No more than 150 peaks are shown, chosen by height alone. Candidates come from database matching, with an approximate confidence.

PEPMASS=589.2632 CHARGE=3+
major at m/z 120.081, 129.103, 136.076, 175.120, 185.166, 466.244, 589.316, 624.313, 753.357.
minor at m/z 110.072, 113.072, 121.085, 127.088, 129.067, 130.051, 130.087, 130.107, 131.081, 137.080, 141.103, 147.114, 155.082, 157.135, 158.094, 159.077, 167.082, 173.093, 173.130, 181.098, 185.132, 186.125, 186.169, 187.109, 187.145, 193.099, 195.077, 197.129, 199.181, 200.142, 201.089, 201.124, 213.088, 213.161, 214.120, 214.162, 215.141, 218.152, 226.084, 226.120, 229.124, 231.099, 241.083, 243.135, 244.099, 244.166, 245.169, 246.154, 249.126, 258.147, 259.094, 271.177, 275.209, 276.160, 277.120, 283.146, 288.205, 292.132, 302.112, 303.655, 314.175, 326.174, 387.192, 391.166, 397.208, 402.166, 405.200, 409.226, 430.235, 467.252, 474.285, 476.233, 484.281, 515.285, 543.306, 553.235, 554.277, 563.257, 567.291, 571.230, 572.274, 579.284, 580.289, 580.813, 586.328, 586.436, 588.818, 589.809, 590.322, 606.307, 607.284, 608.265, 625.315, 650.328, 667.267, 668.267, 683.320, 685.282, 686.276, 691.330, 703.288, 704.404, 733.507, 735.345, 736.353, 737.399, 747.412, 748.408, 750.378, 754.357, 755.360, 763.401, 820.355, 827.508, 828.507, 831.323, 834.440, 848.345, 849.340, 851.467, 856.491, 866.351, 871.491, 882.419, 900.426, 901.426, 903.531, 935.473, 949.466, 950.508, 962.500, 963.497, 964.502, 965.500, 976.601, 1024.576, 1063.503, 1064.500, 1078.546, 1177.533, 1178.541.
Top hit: EESDKNYFEGTGYAR
ID confidence: very strong, 99%
PTMs: none
Monoisotopic mass: 1764.7591 Da
Precursor mass error: +4.9 ppm
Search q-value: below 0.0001
Protein match: Laminin subunit alpha-3 (LAMA3, Q16787)
Organism: Homo sapiens
Order taken from the database: S3-K5
Fragment annotation:
175.120	y1
246.154	y2
409.226	y3
466.244	y4
567.291	y5
624.313	y6
753.357	y7
900.426	y8
1177.533	y10
259.094	b2
703.288	b6
866.351	b7
158.094	y1-NH3
606.307	y6-H2O
607.284	y6-NH3
303.655	y6-H2O++
735.345	y7-H2O
882.419	y8-H2O
241.083	b2-H2O
685.282	b6-H2O
848.345	b7-H2O
231.099	a2
131.081	GT-CO internal
159.077	GT internal
249.126	FE-CO internal
277.120	FE internal
292.132	GYA internal
120.081	imm(F)
136.076	imm(Y)
121.085	imm(F) iso1
137.080	imm(Y) iso1
467.252	y4 iso1
625.315	y6 iso1
736.353	y7-H2O iso1
754.357	y7 iso1
755.360	y7 iso2
901.426	y8 iso1
1178.541	y10 iso1

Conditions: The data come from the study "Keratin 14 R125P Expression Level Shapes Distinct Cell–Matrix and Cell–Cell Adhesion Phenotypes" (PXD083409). Derived from Homo sapiens. The sample: material: integrin adhesion complexes from keratinocytes; time: 72 h culture; extract: DTBP-crosslinked integrin adhesion complex isolation, in-gel trypsin digestion. The digestion used trypsin. Source instrument: Q Exactive HF.